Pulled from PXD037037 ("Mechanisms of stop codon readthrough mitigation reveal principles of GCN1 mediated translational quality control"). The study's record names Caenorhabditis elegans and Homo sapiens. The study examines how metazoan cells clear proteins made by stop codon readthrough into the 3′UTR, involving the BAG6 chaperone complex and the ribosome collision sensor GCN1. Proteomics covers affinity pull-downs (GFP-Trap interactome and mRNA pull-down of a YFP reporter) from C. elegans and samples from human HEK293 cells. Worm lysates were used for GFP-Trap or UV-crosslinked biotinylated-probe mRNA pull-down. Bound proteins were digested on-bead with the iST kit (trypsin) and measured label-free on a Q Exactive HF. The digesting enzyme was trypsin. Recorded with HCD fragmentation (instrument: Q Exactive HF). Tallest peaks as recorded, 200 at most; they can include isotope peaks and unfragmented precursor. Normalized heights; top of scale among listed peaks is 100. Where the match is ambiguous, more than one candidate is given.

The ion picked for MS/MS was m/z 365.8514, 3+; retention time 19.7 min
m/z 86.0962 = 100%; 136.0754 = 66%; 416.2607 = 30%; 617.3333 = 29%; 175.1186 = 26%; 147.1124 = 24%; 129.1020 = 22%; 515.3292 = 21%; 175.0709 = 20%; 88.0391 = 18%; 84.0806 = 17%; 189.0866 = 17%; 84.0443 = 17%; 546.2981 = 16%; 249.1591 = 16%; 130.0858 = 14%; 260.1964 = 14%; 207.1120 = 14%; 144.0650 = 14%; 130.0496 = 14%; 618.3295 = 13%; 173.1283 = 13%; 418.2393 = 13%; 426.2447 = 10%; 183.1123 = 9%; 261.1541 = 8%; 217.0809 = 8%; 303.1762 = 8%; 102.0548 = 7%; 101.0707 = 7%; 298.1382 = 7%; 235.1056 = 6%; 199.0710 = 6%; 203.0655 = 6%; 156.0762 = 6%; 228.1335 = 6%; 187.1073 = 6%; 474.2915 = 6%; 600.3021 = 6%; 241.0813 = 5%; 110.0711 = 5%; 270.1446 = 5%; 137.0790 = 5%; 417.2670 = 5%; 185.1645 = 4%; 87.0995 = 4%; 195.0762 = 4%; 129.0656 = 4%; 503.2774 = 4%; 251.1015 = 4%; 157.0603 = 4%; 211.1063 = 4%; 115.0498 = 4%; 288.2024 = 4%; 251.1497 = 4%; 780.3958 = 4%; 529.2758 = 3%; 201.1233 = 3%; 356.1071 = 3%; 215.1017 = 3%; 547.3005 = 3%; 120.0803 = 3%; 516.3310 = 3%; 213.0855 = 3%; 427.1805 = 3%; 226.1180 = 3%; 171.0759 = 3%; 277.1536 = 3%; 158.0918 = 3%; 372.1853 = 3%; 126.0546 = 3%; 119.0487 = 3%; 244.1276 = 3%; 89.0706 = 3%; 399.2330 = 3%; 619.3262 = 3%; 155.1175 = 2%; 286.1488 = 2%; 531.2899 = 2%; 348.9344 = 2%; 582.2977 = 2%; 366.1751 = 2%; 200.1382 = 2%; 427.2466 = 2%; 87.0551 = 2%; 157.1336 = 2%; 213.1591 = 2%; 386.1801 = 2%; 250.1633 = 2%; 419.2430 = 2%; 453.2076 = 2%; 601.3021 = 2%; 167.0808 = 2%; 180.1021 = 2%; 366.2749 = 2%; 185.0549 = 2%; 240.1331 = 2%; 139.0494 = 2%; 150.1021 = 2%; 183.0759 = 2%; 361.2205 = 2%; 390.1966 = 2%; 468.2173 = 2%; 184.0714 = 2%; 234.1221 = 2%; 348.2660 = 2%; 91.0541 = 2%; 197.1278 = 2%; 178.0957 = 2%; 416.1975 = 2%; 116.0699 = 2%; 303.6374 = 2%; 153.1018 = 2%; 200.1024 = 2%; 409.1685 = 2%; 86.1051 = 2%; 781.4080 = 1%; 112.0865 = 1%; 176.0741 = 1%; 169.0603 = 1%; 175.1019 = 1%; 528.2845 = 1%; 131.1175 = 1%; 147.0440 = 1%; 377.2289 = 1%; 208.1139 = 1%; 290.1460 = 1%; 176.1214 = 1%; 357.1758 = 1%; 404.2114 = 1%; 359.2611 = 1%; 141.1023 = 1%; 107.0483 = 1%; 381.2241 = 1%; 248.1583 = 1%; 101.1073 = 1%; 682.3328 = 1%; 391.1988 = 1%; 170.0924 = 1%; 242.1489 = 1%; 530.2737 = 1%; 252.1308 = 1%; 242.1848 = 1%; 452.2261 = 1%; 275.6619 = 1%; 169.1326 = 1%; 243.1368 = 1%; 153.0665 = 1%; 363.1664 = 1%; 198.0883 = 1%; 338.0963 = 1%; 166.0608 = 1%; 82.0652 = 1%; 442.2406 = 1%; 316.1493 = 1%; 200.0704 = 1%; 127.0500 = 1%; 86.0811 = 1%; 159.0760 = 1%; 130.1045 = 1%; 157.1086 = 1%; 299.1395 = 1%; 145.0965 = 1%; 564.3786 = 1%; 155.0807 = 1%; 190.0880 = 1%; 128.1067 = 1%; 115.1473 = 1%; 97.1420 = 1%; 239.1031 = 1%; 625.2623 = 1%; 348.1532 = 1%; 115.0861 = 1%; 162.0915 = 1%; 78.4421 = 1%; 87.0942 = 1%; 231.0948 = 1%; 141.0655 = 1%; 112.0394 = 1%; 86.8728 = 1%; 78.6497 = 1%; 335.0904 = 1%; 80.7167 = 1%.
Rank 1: DSLYAQGK(+58.01)R
Confidence in the match: 75%
Precursor neutral mass: 1094.532 Da
Labelled peaks:
y1	175.1186
y2	361.2205
y3	418.2393
y4	546.2981
y5	617.3333
y6	780.3958
b2	203.0655
b3	316.1493
y1-H2O	157.1086
y1-NH3	158.0918
y4-H2O	528.2845
y4-NH3	529.2758
y5-NH3	600.3021
b2-H2O	185.0549
b3-H2O	298.1382
a1	88.0391
a2	175.0709
int YAQ	363.1664
int QGK(+58.01)	372.1853
Q-NH3 immonium	84.0443
L/I immonium	86.0962
Q immonium	101.0707
R-NH3 immonium	112.0865
Y immonium	136.0754
Y immonium 13C	137.0790
a2 13C	176.0741
y1 13C	176.1214
b3-H2O 13C	299.1395
y3 13C	419.2430
y4 13C	547.3005
y5-NH3 13C	601.3021